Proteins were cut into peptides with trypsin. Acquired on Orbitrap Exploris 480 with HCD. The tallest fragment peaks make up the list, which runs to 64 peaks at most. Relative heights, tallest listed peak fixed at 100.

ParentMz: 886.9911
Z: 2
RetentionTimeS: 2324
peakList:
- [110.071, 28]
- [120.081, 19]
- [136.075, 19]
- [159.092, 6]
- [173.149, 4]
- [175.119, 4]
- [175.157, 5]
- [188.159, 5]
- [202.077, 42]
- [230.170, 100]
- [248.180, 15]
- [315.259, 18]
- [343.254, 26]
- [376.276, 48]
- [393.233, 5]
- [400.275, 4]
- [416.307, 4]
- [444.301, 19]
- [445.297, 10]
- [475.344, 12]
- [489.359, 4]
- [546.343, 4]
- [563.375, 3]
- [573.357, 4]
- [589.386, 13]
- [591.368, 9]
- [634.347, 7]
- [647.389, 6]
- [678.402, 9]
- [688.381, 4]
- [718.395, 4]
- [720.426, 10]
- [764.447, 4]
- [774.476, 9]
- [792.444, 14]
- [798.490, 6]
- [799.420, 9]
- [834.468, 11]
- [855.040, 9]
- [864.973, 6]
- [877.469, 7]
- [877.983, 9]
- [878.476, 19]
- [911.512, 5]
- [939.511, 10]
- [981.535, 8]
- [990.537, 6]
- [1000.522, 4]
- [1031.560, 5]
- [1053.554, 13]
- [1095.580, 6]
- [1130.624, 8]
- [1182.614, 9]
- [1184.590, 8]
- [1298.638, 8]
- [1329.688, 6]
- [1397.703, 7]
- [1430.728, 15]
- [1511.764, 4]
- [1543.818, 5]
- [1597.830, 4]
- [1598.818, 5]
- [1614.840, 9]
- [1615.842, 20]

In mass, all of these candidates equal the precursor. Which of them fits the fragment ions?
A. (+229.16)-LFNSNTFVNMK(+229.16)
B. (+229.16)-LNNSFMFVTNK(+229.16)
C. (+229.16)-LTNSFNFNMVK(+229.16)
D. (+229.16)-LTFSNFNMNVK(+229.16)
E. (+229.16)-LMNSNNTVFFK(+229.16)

Which one? D, (+229.16)-LTFSNFNMNVK(+229.16).

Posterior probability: 0.99
What each peak is: 120.081 = immonium F | 230.170 = intact tag | 315.259 = a1 | 343.254 = b1 | 376.276 = y1 | 416.307 = a2 | 444.301 = b2 | 475.344 = y2 | 563.375 = a3 | 573.357 = b3-18 | 589.386 = y3 | 591.368 = b3 | 678.402 = b4 | 720.426 = y4 | 764.447 = a5 | 792.444 = b5 | 834.468 = y5 | 877.983 = parent-18(2+) | 878.476 = parent-17(2+) | 911.512 = a6 | 939.511 = b6 | 981.535 = y6 | 1053.554 = b7 | 1095.580 = y7 | 1182.614 = y8 | 1184.590 = b8 | 1298.638 = b9 | 1329.688 = y9 | 1397.703 = b10 | 1430.728 = y10